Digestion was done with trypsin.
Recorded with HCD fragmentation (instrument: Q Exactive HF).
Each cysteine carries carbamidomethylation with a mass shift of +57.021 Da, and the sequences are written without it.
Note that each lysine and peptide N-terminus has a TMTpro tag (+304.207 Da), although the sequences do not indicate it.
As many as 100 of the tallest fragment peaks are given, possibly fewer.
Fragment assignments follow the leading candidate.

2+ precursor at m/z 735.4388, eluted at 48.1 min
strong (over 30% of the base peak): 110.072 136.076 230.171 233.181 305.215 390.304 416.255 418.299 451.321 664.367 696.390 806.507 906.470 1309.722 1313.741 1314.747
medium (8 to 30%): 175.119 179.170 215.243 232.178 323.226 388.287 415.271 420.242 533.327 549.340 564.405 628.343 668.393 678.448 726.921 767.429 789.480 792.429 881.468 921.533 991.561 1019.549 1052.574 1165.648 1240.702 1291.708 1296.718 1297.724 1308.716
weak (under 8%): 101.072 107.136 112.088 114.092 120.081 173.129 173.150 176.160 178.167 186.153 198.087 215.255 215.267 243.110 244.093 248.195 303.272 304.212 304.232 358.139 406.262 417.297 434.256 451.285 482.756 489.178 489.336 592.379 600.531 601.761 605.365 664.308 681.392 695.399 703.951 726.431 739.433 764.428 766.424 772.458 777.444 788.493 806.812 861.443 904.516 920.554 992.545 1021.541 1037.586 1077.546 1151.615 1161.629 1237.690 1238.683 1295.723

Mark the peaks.
451.321: y1
418.299: b1
305.215: whole tag
664.367: b3
390.304: a1
906.470: b5
806.507: y4
678.448: y3
564.405: y2
1052.574: y6
1019.549: b6
549.340: b2
792.429: b4
789.480: y4-NH3
921.533: y5
991.561: a6
726.921: precursor-NH3^2
101.072: Q immonium
726.431: precursor-H2O^2
764.428: a4
788.493: y4-H2O
358.139: internal DQN
489.178: internal MDQN

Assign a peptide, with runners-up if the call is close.
LMDQNLK, probability 0.99

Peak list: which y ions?
y1, y2, y3, y4, y5 and y6.

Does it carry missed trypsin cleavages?
None present.

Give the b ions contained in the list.
b1, b2, b3, b4, b5 and b6.

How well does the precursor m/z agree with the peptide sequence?
The error is +4.2 ppm relative to the theoretical m/z of 735.4357.